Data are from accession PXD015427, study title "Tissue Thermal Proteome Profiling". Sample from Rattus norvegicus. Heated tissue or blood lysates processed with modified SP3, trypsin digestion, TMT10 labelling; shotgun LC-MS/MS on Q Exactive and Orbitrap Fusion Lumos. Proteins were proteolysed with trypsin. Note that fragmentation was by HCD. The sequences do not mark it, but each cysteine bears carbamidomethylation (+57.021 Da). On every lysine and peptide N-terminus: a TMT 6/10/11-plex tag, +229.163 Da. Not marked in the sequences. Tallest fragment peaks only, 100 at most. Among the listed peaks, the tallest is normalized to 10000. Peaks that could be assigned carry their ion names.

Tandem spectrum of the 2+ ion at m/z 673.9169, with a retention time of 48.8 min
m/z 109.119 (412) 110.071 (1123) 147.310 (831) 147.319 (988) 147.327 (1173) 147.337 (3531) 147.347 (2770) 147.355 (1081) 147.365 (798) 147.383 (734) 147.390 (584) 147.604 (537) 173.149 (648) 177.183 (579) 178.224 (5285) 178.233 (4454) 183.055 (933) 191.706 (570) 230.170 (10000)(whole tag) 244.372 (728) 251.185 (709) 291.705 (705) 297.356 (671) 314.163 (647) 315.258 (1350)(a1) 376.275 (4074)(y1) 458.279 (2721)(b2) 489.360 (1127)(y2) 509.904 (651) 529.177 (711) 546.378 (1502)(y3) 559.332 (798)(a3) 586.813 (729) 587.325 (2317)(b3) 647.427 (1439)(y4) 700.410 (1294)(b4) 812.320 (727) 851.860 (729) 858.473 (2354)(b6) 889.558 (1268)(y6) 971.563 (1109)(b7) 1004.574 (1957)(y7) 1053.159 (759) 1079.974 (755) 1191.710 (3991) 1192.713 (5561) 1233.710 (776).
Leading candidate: IN(+0.98)ELTGIK
Conf.: 0.99
Next best: n/a
PTMs: deamidation on N2
Calculated monoisotopic mass: 1345.8223 Da
Mass error: -2.2 ppm
Bond coverage: 7 of 7
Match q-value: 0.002
Protein match: 26S proteasome regulatory subunit 7 (Psmc2, Q63347)
Residues: 59-66
Taxon: Rattus norvegicus